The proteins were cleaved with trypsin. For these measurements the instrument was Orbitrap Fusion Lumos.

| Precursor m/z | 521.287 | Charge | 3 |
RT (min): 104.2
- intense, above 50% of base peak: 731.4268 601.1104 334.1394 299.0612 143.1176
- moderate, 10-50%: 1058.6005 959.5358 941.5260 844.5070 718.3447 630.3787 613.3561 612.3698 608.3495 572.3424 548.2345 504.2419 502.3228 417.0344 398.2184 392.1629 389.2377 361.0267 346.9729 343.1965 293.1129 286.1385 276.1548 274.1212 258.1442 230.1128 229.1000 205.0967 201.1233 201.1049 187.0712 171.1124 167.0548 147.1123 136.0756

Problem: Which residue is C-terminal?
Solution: The residue is lysine (K).

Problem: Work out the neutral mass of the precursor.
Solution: Applying (m/z − 1.00728) × 3 yields 1560.839 Da.

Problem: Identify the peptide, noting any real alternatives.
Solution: AVFGEVDLTQLIEK
Reliability: 0.99
Other contenders: n/a

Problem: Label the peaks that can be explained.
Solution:
147.1123 → y1
276.1548 → y2
389.2377 → y3
502.3228 → y4
630.3787 → y5
731.4268 → y6
844.5070 → y7
959.5358 → y8
1058.6005 → y9
171.1124 → b2
504.2419 → b5
718.3447 → b7
258.1442 → y2-H2O
612.3698 → y5-H2O
613.3561 → y5-NH3
941.5260 → y8-H2O
143.1176 → a2
187.0712 → int GE
205.0967 → int FG
230.1128 → int TQ
286.1385 → int GEV
334.1394 → int FGE
343.1965 → int LTQ

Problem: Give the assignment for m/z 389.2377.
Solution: It is y3 at m/z 389.2377: the last 3 residues (IEK), charge 1+.